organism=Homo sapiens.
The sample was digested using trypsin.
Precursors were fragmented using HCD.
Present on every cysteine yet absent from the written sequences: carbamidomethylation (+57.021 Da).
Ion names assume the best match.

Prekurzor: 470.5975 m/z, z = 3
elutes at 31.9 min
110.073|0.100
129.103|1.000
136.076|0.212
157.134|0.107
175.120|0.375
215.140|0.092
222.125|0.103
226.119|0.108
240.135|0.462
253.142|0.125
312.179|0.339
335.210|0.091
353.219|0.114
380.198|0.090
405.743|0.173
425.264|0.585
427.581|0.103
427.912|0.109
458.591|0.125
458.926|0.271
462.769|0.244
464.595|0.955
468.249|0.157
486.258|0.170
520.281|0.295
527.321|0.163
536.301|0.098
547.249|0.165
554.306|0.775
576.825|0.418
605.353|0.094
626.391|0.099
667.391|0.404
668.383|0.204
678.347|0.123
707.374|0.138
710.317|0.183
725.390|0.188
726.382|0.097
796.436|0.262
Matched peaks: 175.120 y1 +R, 312.179 y2 +H, 425.264 y3 +L, 554.306 y4 +E, 667.391 y5 +I, 796.436 y6 +E, 462.769 y7 2+ +K, 520.281 y8 2+ +D, 576.825 y9 2+ +I, 427.581 y10 3+ +K, 486.258 b4, 536.301 y4-H2O, 240.135 b2-H2O, 353.219 b3-H2O, 468.249 b4-H2O, 725.390 b6-H2O, 464.595 prec-H2O 3+, 110.073 Imm-H, 427.912 y10 3+ isotope
Top candidate: EKIDKEIELHR
ID confidence: 99%
Next best: n/a
Precursor mass error: +2.3 ppm
Matched intensity: 62%
Source protein: Serine/threonine-protein kinase PLK2 (PLK2, Q9NYY3)
Position in protein: 125-135
Species: Homo sapiens
Residues the ladder does not order: none